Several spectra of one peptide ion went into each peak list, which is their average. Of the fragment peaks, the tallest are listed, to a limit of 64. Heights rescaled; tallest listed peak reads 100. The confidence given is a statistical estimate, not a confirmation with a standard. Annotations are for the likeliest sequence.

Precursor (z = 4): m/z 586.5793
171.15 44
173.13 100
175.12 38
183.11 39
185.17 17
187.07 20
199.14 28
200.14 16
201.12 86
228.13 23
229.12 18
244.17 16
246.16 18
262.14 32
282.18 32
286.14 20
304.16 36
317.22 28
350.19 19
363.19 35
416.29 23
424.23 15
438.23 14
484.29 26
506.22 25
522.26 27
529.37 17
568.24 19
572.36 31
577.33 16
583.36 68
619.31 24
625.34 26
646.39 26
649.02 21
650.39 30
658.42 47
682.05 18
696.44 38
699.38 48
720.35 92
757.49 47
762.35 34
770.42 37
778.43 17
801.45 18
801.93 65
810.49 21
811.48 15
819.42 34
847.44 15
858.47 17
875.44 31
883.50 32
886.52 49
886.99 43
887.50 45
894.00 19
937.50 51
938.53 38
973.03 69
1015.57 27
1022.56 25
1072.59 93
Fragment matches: 262.14 -> y2 +N[Deamidated]K, 363.19 -> y3 +T, 1015.57 -> y9, 650.39 -> y11++ +KR, 801.93 -> y14++ +GMD, 858.47 -> y15++ +I, 886.99 -> y16++ +G, 937.50 -> y17++ +T, 625.34 -> y17+++, 973.03 -> y18++ +A, 649.02 -> y18+++, 1022.56 -> y19++ +V, 682.05 -> y19+++, 201.12 -> b2 +VT, 577.33 -> y10-H2O++, 699.38 -> y12-NH3++, 183.11 -> b2-H2O, 282.18 -> b3-H2O, 173.13 -> a2, 228.13 -> internal GIG, 887.50 -> y16++ isotope
Best match: VTVVATGIGMDKRPEITLVTN[Deamidated]K
P(correct): 0.99
Mods: deamidation on N21; Calculated monoisotopic mass: 2342.2879 Da; Matched intensity: 39%; Backbone bonds with an ion: 11 of 21; Organism: Escherichia coli; Order not fixed by the main ion series: V1-T2, G9-D11, K12-R13, P14-V19, N21-K22

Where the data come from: The sample is from Escherichia coli. How were the ions fragmented? By HCD.